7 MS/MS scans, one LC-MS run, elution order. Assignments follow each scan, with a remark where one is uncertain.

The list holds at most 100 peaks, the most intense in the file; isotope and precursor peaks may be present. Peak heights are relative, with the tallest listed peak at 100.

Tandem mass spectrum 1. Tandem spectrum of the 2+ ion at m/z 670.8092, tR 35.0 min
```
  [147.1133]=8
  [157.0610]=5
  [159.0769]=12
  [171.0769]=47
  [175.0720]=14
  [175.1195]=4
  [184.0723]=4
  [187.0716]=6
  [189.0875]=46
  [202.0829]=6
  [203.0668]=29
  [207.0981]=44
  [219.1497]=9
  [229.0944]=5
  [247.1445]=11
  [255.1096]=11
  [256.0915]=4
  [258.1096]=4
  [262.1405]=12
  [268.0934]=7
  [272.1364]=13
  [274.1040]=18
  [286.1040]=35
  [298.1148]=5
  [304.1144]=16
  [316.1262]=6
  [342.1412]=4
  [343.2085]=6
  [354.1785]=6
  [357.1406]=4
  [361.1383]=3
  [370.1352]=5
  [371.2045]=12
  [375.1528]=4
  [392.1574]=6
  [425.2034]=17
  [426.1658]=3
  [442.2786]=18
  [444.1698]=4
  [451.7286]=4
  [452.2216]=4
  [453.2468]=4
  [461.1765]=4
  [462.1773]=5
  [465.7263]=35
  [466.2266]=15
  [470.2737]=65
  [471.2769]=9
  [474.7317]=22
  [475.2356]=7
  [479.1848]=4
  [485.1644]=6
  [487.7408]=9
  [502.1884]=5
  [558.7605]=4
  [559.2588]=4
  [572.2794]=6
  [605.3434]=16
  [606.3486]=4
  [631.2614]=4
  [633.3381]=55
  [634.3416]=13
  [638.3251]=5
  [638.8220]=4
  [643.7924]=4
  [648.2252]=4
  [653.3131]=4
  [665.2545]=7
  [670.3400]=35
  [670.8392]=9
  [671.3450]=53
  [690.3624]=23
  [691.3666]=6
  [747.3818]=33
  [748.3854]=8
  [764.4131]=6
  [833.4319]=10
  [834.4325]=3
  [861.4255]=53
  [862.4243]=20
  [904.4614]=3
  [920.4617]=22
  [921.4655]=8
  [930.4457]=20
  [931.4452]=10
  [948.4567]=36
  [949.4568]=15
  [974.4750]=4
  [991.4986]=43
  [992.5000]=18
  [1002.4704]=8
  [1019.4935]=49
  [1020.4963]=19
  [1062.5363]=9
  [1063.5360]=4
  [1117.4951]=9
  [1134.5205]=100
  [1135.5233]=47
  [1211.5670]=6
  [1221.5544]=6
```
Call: DRVVYGGNSADST
Est. probability: 0.99
Matched intensity: 74% | Bonds covered: 11 of 12 | Stretches of unproven order: D1-R2
Annotated peaks: int. SA at 159.08 | int. DS-CO at 175.07 | int. NS-H2O at 184.07 | int. AD at 187.07 | y2-H2O at 189.09 | int. NS at 202.08 | int. DS at 203.07 | y2 at 207.10 | int. GGN at 229.09 | b2-NH3 at 255.11 | int. SAD-H2O at 256.09 | b2 at 272.14 | int. SAD at 274.10 | y3-H2O at 304.11 | int. GGNS at 316.13 | a3 at 343.21 | b3-NH3 at 354.18 | int. SADS at 361.14 | b3 at 371.20 | y4-H2O at 375.15 | int. YGGN at 392.16 | a4 at 442.28 | b4-NH3 at 453.25 | b9-H2O++ at 465.73 | b9-H2O++ 13C at 466.23 | b4 at 470.27 | b4 13C at 471.28 | b9++ at 474.73 | b9++ 13C at 475.24 | b11-H2O++ at 558.76 | b11-H2O++ 13C at 559.26 | a5 at 605.34 | a5 13C at 606.35 | b5 at 633.34 | b5 13C at 634.34 | b6 at 690.36 | b6 13C at 691.37 | b7 at 747.38 | b7 13C at 748.39 | a8 at 833.43 | a8 13C at 834.43 | b8 at 861.43 | b8 13C at 862.42 | a9 at 920.46 | a9 13C at 921.47 | b9-H2O at 930.45 | b9-H2O 13C at 931.45 | b9 at 948.46 | b9 13C at 949.46 | a10 at 991.50 | a10 13C at 992.50 | b10-NH3 at 1002.47 | b10 at 1019.49 | b10 13C at 1020.50 | b11-NH3 at 1117.50 | b11 at 1134.52 | b11 13C at 1135.52 | b12 at 1221.55

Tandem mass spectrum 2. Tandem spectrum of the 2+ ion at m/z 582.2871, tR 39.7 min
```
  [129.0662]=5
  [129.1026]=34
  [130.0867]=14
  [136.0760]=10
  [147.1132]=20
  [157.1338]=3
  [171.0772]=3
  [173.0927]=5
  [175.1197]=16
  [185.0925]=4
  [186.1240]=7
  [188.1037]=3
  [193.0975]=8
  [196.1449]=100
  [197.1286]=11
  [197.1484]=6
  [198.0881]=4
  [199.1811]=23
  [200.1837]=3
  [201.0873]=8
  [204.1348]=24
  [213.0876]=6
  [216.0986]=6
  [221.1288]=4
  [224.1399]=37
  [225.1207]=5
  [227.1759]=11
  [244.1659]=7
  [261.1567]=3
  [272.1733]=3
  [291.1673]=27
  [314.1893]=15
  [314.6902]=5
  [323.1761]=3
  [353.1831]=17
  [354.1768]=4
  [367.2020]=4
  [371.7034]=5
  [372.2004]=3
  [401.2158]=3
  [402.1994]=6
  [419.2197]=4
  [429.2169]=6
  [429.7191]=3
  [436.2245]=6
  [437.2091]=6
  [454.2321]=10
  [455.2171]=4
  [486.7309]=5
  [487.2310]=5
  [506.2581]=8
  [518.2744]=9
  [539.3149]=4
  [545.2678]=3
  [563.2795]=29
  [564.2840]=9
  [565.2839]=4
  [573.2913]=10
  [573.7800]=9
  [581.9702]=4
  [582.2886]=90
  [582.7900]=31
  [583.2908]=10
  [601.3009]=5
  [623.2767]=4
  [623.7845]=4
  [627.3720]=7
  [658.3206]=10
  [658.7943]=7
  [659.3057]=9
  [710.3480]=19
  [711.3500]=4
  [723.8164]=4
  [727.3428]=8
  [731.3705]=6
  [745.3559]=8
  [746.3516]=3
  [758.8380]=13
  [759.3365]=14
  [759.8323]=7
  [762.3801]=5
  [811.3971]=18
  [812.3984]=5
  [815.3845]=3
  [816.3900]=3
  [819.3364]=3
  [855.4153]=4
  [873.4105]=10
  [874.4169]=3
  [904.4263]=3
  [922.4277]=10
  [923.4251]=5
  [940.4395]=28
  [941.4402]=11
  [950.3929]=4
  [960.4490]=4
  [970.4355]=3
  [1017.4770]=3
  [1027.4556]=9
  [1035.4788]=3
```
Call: QIE(-h2o)TFGSQSGK
Est. probability: 0.75
Annotated peaks: y1-H2O at 129.10 | y1-NH3 at 130.09 | y1 at 147.11 | int. E(-h2o)T-CO at 185.09 | y2-H2O at 186.12 | int. SQ-CO at 188.10 | int. SQ-H2O at 198.09 | y2 at 204.13 | int. E(-h2o)T at 213.09 | int. SQ at 216.10 | b2-H2O at 224.14 | y3 at 291.17 | b3 at 353.18 | y4-H2O at 401.22 | y4-NH3 at 402.20 | b4-H2O at 436.22 | b4-NH3 at 437.21 | b4 at 454.23 | y5 at 506.26 | y6-H2O at 545.27 | y6 at 563.28 | y6 13C at 564.28 | y6 13C2 at 565.28 | p-NH3++ at 573.78 | p++ at 582.29 | p++ 13C at 582.79 | p++ 13C2 at 583.29 | b5 at 601.30 | b6 at 658.32 | y7 at 710.35 | y7 13C at 711.35 | b7-H2O at 727.34 | b7 at 745.36 | y8 at 811.40 | y8 13C at 812.40 | b8 at 873.41 | b8 13C at 874.42 | y9-H2O at 904.43 | y9 at 922.43 | y9 13C at 923.43 | b9 at 960.45

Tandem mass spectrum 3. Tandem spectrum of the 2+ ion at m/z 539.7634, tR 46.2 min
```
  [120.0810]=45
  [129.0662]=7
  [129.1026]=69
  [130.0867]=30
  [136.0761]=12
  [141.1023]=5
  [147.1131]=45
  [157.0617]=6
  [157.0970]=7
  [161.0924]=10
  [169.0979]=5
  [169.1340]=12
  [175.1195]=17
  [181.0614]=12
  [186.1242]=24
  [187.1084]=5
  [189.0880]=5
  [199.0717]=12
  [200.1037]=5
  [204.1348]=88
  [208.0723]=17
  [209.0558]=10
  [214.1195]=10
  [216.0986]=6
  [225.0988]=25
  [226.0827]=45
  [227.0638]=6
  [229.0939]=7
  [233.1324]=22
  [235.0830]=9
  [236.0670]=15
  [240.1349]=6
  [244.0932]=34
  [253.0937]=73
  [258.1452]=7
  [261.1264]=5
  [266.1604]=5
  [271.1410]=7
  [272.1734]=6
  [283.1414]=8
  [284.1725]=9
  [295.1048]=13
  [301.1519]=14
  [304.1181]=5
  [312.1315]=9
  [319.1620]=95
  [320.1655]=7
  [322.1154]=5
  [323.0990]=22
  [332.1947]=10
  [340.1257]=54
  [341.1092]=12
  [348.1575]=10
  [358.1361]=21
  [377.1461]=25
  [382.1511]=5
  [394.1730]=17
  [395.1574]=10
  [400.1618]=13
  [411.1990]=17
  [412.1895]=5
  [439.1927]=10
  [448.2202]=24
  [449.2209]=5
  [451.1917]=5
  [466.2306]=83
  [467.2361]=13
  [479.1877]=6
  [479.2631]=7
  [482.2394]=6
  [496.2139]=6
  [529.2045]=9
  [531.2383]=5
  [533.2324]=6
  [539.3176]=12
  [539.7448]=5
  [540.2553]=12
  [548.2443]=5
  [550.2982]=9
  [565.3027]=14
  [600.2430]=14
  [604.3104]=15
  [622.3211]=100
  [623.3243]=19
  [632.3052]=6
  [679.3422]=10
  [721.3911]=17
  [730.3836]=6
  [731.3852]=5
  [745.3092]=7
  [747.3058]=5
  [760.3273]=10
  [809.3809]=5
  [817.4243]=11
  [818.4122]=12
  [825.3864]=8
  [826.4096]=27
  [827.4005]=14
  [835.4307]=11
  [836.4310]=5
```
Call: ENNVGVFN(deam)GK
Est. probability: 0.99
Matched intensity: 57% | Bonds covered: 8 of 9 | Source protein: aldehyde dehydrogenase (NAD(+)) (A0A8R1WMM3) | Stretches of unproven order: E1-N2
Annotated peaks: F immonium at 120.08 | y1-H2O at 129.10 | y1-NH3 at 130.09 | y1 at 147.11 | int. VG at 157.10 | y2-H2O at 186.12 | y2-NH3 at 187.11 | y2 at 204.13 | int. NV at 214.12 | a2 at 216.10 | b2-H2O at 226.08 | b2-NH3 at 227.06 | int. NN at 229.09 | b2 at 244.09 | int. NVG at 271.14 | y3-H2O at 301.15 | y3 at 319.16 | y3 13C at 320.17 | b3-H2O at 340.13 | b3-NH3 at 341.11 | b3 at 358.14 | b4-H2O at 439.19 | y4-H2O at 448.22 | y4-H2O 13C at 449.22 | y4 at 466.23 | y4 13C at 467.24 | b5-H2O at 496.21 | y5 at 565.30 | y6 at 622.32 | y6 13C at 623.32 | y7 at 721.39 | y8-NH3 at 818.41 | y8 at 835.43 | y8 13C at 836.43

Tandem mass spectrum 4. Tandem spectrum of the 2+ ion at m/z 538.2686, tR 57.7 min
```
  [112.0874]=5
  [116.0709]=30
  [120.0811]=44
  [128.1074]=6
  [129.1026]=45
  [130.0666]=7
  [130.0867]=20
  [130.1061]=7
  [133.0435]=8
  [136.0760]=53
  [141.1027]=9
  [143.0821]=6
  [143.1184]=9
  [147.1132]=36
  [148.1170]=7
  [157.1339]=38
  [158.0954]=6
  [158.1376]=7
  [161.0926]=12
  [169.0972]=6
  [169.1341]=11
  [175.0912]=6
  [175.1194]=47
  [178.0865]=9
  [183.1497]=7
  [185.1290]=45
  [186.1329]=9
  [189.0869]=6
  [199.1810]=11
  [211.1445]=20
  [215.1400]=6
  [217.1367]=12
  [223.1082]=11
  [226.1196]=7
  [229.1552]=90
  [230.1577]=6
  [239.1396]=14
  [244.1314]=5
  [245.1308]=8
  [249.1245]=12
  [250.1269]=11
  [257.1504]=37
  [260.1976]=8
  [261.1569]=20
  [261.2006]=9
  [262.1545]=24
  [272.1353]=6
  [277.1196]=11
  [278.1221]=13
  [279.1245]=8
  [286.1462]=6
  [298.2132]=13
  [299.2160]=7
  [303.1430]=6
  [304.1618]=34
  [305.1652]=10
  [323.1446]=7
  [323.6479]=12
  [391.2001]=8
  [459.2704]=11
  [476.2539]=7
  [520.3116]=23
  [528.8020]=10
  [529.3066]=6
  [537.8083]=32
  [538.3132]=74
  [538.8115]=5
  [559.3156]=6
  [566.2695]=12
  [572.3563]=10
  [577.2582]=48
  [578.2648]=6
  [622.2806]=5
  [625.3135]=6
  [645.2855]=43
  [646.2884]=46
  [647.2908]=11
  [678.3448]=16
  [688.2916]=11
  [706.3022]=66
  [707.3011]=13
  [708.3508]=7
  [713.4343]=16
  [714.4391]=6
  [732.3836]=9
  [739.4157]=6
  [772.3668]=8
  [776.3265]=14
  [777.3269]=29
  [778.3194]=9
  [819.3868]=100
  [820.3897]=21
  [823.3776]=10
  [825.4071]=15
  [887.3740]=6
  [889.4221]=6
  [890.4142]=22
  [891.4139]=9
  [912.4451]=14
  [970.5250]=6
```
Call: ALIMPEDER isolated at M+2
Est. probability: 0.90
Matched intensity: 22% | Bonds covered: 5 of 8 | Stretches of unproven order: A1-L2, P5-D7
Annotated peaks: R-NH3 immonium at 112.09 | a2 at 157.13 | y1-NH3 at 158.10 | a2 13C at 158.14 | y1 at 175.12 | b2 at 185.13 | b2 13C at 186.13 | b3 at 298.21 | y2 at 304.16 | y2 13C at 305.17 | y5++ at 323.14 | y5++ 13C at 323.65 | y5 at 645.29 | y5 13C at 646.29 | y5 13C2 at 647.29 | y6 at 776.33 | y6 13C at 777.33

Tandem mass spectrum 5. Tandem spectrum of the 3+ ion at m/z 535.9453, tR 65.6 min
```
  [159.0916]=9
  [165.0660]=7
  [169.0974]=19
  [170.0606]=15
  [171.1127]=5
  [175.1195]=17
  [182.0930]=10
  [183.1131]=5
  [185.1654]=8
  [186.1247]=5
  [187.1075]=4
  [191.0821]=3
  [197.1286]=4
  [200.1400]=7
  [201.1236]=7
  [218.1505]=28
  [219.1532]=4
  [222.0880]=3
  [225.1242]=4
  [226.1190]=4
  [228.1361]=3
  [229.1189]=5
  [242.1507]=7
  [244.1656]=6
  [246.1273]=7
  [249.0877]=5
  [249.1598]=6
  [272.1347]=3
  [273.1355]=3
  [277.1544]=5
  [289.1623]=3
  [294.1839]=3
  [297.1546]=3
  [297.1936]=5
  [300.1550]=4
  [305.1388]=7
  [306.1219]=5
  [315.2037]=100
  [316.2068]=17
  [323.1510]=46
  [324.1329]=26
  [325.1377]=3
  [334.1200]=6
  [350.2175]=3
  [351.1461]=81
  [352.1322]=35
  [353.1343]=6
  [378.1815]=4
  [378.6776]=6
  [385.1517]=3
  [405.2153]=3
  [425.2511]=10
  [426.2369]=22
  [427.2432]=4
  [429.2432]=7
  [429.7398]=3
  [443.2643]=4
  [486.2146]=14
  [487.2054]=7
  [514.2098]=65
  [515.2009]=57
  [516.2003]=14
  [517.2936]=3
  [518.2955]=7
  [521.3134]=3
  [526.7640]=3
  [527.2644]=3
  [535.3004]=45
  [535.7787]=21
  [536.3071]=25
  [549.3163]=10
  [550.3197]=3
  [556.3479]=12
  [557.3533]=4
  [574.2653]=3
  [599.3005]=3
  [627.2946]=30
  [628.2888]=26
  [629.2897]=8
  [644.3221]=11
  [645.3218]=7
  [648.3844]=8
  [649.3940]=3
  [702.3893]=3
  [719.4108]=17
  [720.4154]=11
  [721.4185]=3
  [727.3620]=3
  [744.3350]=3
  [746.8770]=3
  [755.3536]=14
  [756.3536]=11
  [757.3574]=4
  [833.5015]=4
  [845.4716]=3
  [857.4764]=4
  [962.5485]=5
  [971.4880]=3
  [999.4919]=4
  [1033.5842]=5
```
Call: LDENTAEK(cam)VFINR
Est. probability: 0.40
Annotated peaks: y1 at 175.12 | a2 at 201.12 | b2 at 229.12 | y2-NH3 at 272.13 | y2 at 289.16 | y8++ at 517.29 | y4 at 549.32 | y4 13C at 550.32 | y5 at 648.38 | y12++ at 746.88 | y6 at 833.50 | y7 at 962.55 | y8 at 1033.58

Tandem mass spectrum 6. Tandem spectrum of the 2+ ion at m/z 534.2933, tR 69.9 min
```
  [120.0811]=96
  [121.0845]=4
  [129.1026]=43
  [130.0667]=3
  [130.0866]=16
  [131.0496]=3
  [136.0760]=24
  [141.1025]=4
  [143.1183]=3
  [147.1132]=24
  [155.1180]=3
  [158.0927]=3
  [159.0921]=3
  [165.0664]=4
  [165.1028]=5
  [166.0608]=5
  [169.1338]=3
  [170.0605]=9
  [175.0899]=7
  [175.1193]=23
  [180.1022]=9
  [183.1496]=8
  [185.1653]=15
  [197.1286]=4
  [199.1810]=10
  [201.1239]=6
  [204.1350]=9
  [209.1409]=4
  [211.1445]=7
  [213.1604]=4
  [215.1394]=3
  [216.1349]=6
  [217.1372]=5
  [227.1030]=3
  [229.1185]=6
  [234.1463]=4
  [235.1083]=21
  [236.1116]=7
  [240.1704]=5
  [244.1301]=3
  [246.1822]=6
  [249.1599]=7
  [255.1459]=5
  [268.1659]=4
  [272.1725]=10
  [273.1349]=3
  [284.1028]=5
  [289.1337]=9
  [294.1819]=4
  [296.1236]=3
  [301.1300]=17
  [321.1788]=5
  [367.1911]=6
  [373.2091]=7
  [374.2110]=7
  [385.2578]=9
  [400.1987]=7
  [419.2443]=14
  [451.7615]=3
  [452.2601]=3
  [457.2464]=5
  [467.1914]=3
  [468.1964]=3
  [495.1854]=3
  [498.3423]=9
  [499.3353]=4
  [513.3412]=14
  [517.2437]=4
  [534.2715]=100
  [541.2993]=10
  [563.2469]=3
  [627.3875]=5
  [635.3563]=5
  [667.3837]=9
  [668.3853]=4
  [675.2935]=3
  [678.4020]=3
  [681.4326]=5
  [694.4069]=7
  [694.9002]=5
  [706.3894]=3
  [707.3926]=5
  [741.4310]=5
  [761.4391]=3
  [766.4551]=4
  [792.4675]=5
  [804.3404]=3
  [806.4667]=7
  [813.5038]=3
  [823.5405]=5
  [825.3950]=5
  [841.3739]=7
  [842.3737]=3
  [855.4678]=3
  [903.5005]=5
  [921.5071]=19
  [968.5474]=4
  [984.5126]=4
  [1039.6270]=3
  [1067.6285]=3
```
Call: YHVPIYFK isolated at M+1
Est. probability: 0.85
Matched intensity: 31% | Bonds covered: 5 of 7 | Stretches of unproven order: Y1-H2, P4-I5
Annotated peaks: F immonium at 120.08 | F immonium 13C at 121.08 | y1-H2O at 129.10 | y1-NH3 at 130.09 | Y immonium at 136.08 | y1 at 147.11 | a2 at 273.13 | y2 at 294.18 | b2 at 301.13 | int. PIY at 374.21 | b3 at 400.20 | y3 at 457.25 | y5 at 667.38 | y5 13C at 668.39 | y6 at 766.46

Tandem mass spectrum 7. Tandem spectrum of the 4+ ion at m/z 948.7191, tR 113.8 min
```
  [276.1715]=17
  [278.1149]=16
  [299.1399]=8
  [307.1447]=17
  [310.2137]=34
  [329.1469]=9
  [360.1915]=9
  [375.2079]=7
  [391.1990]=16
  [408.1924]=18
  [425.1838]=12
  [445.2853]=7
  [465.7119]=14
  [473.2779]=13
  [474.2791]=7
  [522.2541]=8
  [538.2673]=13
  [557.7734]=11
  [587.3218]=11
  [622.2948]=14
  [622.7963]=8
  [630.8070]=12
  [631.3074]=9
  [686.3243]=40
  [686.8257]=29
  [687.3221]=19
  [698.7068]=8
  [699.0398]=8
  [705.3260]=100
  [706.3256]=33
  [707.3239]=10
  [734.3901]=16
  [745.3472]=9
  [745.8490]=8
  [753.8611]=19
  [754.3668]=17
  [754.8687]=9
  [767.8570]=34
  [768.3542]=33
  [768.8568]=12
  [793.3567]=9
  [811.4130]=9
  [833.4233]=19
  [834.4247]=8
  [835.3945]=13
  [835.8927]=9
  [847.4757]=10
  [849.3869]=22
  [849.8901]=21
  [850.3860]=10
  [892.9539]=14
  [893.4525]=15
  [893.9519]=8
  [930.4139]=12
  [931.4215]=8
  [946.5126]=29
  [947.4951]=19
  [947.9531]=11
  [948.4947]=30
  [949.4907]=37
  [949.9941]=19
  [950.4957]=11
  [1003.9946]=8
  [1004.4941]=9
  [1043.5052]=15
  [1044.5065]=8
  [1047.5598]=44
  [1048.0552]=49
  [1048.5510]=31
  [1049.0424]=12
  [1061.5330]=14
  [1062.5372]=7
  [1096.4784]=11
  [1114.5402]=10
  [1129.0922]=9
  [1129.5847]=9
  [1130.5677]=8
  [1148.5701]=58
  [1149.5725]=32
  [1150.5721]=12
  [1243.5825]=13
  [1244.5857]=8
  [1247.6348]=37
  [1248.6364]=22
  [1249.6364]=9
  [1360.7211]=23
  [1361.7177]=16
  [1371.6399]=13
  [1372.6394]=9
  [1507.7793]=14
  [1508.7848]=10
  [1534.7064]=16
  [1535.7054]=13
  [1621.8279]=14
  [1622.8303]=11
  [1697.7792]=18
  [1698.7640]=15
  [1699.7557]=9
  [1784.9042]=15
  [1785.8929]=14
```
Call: FKDEC(cam)LHLAEQYYPVIYNFLVSDLKPAETC(cam)K isolated at M+1
Est. probability: 0.99
Matched intensity: 81% | Bonds covered: 22 of 30 | Stretches of unproven order: F1-K2, E4-L6, P14-I16, P26-E28, C30-K31
Annotated peaks: b2 at 276.17 | int. YN at 278.11 | y2 at 307.14 | int. PVI at 310.21 | int. AEQ at 329.15 | int. YPV at 360.19 | b3 at 391.20 | y3 at 408.19 | int. YNF at 425.18 | b7++ at 465.71 | int. YPVI at 473.28 | int. YPVI 13C at 474.28 | b8++ at 522.25 | int. IYNF at 538.27 | b9++ at 557.77 | int. PVIYN at 587.32 | b10++ at 622.29 | b10++ 13C at 622.80 | b11++ at 686.32 | b11++ 13C at 686.83 | b11++ 13C2 at 687.32 | y18+++ at 698.71 | y18+++ 13C at 699.04 | y6 at 705.33 | y6 13C at 706.33 | y6 13C2 at 707.32 | int. PVIYNF at 734.39 | b12++ at 767.86 | b12++ 13C at 768.35 | b12++ 13C2 at 768.86 | b6 at 793.36 | y14++ at 811.41 | y7 at 833.42 | y7 13C at 834.42 | b13++ at 849.39 | b13++ 13C at 849.89 | b13++ 13C2 at 850.39 | y15++ at 892.95 | y15++ 13C at 893.45 | y15++ 13C2 at 893.95 | b7 at 930.41 | b7 13C at 931.42 | y8 at 946.51 | b16++ at 1003.99 | b16++ 13C at 1004.49 | b8 at 1043.51 | b8 13C at 1044.51 | y18++ at 1047.56 | y18++ 13C at 1048.06 | y18++ 13C2 at 1048.55 | y9 at 1061.53 | y9 13C at 1062.54 | b9 at 1114.54 | y19++ at 1129.09 | y19++ 13C at 1129.58 | y10-H2O at 1130.57 | y10 at 1148.57 | y10 13C at 1149.57 | y10 13C2 at 1150.57 | b10 at 1243.58 | b10 13C at 1244.59 | y11 at 1247.63 | y11 13C at 1248.64 | y11 13C2 at 1249.64 | y12 at 1360.72 | y12 13C at 1361.72 | b11 at 1371.64 | b11 13C at 1372.64 | y13 at 1507.78 | y13 13C at 1508.78 | b12 at 1534.71 | b12 13C at 1535.71 | y14 at 1621.83 | y14 13C at 1622.83 | b13 at 1697.78 | y15 at 1784.90 | y15 13C at 1785.89

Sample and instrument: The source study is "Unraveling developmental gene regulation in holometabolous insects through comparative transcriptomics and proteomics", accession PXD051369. Organism(s): Bombyx mori. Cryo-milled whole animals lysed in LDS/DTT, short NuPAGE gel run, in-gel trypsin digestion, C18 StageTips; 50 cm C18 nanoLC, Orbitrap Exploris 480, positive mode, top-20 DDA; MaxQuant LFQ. Sample conditions: material: whole animal; time: pupa, day 3 post-pupation; stage: pupa. The proteins were cleaved with trypsin. MS/MS on Orbitrap Exploris 480, fragmentation by HCD.